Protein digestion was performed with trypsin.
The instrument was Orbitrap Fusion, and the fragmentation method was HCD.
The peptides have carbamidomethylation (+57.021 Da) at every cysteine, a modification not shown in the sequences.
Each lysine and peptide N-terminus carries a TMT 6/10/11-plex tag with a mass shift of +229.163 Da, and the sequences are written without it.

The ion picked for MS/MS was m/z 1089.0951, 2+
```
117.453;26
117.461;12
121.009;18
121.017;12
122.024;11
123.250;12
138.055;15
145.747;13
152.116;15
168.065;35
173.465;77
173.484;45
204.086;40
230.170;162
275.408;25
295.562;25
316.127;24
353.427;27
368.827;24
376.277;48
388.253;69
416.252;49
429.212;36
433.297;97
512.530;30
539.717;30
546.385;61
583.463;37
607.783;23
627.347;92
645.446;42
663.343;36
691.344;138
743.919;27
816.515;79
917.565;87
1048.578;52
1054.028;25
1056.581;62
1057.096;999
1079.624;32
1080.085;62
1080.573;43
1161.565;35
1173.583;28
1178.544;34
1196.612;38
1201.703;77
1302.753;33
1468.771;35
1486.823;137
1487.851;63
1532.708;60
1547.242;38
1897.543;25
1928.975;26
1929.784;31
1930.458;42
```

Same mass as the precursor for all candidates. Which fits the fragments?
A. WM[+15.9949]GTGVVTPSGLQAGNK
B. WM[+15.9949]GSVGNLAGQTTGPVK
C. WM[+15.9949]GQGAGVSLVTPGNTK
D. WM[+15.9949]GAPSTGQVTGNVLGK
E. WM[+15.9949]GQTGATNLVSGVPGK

Answer: D
Matches (b and y ions) = 2 for A, 2 for B, 2 for C, 14 for D and 3 for E.

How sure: confident, 99%
Peak labels: 230.170: tag ion, 376.277: y1, 388.253: a1, 416.252: b1, 433.297: y2, 546.385: y3, 627.347: b4-CH4SO, 645.446: y4, 691.344: b4, 743.919: y13 2+, 816.515: y6, 917.565: y7, 1057.096: precursor-CH4SO 2+, 1080.085: precursor-H2O 2+, 1080.573: precursor-NH3 2+, 1161.565: b9, 1201.703: y10, 1302.753: y11, 1486.823: y13, 1532.708: b13